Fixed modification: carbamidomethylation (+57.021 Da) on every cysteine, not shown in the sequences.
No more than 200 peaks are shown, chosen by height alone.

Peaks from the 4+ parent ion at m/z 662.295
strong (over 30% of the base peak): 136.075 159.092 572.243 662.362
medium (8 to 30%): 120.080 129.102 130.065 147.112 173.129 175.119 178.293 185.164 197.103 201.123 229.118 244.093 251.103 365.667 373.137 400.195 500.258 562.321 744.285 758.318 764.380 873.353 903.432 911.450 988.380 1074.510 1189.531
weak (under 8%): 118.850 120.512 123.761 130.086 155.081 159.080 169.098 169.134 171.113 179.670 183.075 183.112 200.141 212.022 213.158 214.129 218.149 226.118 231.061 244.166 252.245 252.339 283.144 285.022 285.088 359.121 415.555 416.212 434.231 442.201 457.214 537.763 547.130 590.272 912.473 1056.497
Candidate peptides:
1. GRADGDWDDQEVLDYFSDKESAK - 0.99
Mods: none | Chemical formula: C113H164N30O44 | Share of listed intensity explained: 64% | Bond coverage: 15 of 22 | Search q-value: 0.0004 | Protein match: Bcl-2-associated transcription factor 1 (Bclaf1, Q8K019) | Location: 367-389 | Protein's organism: Mus musculus
Annotated peaks: Imm-F at 120.080 | y1-H2O at 129.102 | y1-NH3 at 130.086 | Imm-Y at 136.075 | y1 at 147.112 | Imm-W at 159.092 | int. VL-CO at 185.164 | b2-NH3 at 197.103 | y2-H2O at 200.141 | y2-NH3 at 201.123 | int. VL at 213.158 | b2 at 214.129 | y2 at 218.149 | int. EV at 229.118 | int. DD at 231.061 | int. DQ at 244.093 | int. DDQ at 359.121 | int. DQE at 373.137 | b4 at 400.195 | y4-H2O at 416.212 | y4 at 434.231 | b5 at 457.214 | y9^2 at 537.763 | y5 at 562.321 | b6 at 572.243 | b7 at 758.318 | y7 at 764.380 | b8 at 873.353 | y8 at 911.450 | b9 at 988.380 | y9-H2O at 1056.497 | y9 at 1074.510 | y10 at 1189.531

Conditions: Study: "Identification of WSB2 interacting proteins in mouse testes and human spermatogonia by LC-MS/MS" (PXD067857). The study covers Homo sapiens and Mus musculus. Experimental condition: material: testis lysate; treatment: control IgG pull-down. Proteins were proteolysed with trypsin. Instrument = Orbitrap Fusion Lumos. Multiply charged fragments may be listed at their singly charged m/z, since the data were charge-deconvoluted.